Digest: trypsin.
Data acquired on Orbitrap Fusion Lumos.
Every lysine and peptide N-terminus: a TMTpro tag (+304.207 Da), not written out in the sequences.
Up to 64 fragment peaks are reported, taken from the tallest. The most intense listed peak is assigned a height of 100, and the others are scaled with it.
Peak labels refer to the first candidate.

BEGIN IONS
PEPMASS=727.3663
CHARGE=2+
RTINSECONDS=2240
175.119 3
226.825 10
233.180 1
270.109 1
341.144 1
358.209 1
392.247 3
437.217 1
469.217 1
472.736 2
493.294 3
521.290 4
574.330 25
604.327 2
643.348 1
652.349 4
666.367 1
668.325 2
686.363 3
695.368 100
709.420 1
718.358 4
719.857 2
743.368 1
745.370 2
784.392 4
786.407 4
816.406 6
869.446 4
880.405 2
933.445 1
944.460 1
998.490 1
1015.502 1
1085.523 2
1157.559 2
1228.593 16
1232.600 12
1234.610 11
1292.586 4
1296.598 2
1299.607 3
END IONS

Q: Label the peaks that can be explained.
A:
175.119	y1 +R
574.330	y6
786.407	y8 +PD
933.445	y9 +M[Oxidation]
392.247	b1 +S
521.290	b2 +E
668.325	b3 +M[Oxidation]
880.405	b5 +PD
358.209	y3-NH3
869.446	y9-CH4SO
998.490	y10-CH4SO
604.327	b3-CH4SO
816.406	b5-CH4SO
944.460	b7-CH4SO
1015.502	b8-CH4SO
493.294	a2
695.368	precursor-CH4SO++
718.358	precursor-H2O++
270.109	internal PDG
341.144	internal PDGA

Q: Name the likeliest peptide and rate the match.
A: SEM[Oxidation]PDGAASLR
Match probability: 99%
Other possibilities: none found